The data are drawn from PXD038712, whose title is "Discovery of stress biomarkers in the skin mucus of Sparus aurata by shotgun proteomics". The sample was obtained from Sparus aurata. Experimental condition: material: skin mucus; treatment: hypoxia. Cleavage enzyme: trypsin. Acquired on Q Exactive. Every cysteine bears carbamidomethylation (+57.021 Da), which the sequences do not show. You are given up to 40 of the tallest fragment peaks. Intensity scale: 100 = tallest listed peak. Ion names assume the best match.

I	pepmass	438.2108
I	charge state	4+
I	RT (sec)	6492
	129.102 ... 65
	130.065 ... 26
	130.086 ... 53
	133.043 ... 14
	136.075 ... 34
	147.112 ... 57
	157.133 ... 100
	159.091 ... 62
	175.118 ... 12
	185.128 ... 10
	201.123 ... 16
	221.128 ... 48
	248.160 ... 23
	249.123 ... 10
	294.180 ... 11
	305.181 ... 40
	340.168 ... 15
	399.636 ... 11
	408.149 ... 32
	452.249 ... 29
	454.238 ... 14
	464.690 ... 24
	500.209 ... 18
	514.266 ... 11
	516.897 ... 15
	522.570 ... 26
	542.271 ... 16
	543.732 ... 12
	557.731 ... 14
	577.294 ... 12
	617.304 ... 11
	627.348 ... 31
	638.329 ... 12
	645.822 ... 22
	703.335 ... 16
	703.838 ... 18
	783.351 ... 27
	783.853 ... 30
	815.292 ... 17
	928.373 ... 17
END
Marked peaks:
| m/z | ion |
|---|---|
| 147.112 | y(1) +K |
| 248.160 | y(2) +T |
| 305.181 | y(3) +G |
| 452.249 | y(4) +F |
| 638.329 | y(5) +W |
| 577.294 | y(9)^2+ |
| 645.822 | y(10)^2+ +H |
| 703.335 | y(11)^2+ +D |
| 783.351 | y(12)^2+ +C |
| 522.570 | y(12)^3+ |
| 185.128 | b(2) +AI |
| 500.209 | b(8)^2+ |
| 129.102 | y(1)-18 |
| 130.086 | y(1)-17 |
| 157.133 | a(2) |
| 133.043 | imm(C(cam)) |
| 159.091 | imm(W) |
| 703.838 | y(11)^2+ iso1 |
| 783.853 | y(12)^2+ iso1 |
Proposed peptides: {"AICDHMRDIWFGTK": 0.99}
Modified residues: only the fixed ones | Precursor error: +0.8 ppm | Explained intensity: 62% | Cleavages seen: 10 of 13 | Organism: Sparus aurata | Measured neutral mass: 1748.814 Da | Stretches of unproven order: A1-I2, M6-D8